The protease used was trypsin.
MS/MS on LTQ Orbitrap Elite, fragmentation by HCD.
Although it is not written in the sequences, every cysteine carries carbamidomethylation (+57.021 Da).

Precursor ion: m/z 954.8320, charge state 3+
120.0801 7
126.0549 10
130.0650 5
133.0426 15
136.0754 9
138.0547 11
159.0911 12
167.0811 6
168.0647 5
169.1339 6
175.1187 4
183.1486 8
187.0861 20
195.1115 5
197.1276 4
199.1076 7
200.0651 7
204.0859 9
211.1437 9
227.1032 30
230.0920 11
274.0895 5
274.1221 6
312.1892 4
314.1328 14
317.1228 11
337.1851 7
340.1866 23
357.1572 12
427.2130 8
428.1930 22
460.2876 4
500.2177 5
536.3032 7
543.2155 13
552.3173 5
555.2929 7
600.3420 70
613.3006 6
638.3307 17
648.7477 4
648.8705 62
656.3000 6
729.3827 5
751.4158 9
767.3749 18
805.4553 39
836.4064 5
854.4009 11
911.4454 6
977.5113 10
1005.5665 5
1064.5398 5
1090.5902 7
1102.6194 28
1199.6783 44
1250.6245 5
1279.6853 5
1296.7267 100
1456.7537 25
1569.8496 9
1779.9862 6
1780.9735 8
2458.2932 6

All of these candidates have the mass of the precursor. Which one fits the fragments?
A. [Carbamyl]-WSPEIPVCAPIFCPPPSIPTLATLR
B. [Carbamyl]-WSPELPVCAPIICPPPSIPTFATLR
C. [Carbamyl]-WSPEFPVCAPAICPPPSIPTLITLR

The answer is [Carbamyl]-WSPELPVCAPIICPPPSIPTFATLR, option B. Number of matched b and y ions: 8 for A, 16 for B and 4 for C.

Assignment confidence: probable
Fragment annotation:
Imm-F	120.0801
Imm-C(cam)	133.0426
Imm-W	159.0911
PV-28 internal	169.1339
y1	175.1187
LP-28 internal	183.1486
PP internal	195.1115
PV internal	197.1276
PT internal	199.1076
LP internal	211.1437
PE internal	227.1032
b1	230.0920
IC internal	274.1221
IPT internal	312.1892
SPE internal	314.1328
b2	317.1228
PEL internal	340.1866
PVC internal	357.1572
PVCA internal	428.1930
y4	460.2876
PELPV internal	536.3032
b4	543.2155
y11^2	600.3420
PVCAPI internal	638.3307
y12^2	648.8705
b5	656.3000
y7	805.4553
y9	1005.5665
y10	1102.6194
y11	1199.6783
y12-17	1279.6853
y12	1296.7267
y13	1456.7537
y14	1569.8496
y16	1779.9862